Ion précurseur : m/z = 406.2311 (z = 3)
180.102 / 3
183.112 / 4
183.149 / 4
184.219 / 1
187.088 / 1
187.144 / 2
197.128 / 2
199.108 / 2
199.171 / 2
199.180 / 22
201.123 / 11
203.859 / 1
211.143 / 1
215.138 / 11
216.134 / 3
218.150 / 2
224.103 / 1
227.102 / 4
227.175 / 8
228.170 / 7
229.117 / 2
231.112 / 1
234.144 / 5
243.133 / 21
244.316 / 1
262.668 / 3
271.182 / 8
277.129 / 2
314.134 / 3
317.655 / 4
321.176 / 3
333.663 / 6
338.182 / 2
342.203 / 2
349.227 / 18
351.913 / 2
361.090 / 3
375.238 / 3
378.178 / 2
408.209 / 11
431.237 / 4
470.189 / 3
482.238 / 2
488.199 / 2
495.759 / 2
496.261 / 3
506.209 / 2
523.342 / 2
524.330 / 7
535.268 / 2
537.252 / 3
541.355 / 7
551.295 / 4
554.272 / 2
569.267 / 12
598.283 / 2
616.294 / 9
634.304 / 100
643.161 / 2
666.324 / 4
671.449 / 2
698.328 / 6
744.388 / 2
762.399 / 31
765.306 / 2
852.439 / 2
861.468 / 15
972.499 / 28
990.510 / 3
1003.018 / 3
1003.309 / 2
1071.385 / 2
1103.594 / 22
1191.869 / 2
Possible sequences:
#1 ILEVKPESSSK (near certain)
Mods: none
Molecular formula: C53H93N13O19
Monoisotopic mass: 1215.6711 Da
Mass error: +0.3 ppm
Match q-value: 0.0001
Protein's organism: Saccharomyces cerevisiae
Precursor neutral mass: 1215.671 Da
Labelled peaks:
- internal PE-CO, 199.108
- a2, 199.180
- internal EV-CO, 201.123
- internal LE-CO, 215.138
- y2-H2O, 216.134
- internal PE, 227.102
- b2, 227.175
- internal VK, 228.170
- internal EV, 229.117
- y2, 234.144
- internal LE, 243.133
- internal PES, 314.134
- y6^2, 317.655
- y3, 321.176
- internal LEV, 342.203
- y4, 408.209
- y8^2, 431.237
- internal PESSS, 488.199
- y9^2, 495.759
- y9^2 iso1, 496.261
- y5, 537.252
- y6-H2O, 616.294
- y6, 634.304
- y7-H2O, 744.388
- y7, 762.399
- y8, 861.468
- y9-H2O, 972.499
- y9, 990.510
- y10, 1103.594

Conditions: The sample under study is from Saccharomyces cerevisiae. Digestion protease: trypsin. MS/MS acquired on Orbitrap Fusion Lumos. Fragment m/z values are singly charged equivalents where a charge could be assigned, and as recorded otherwise.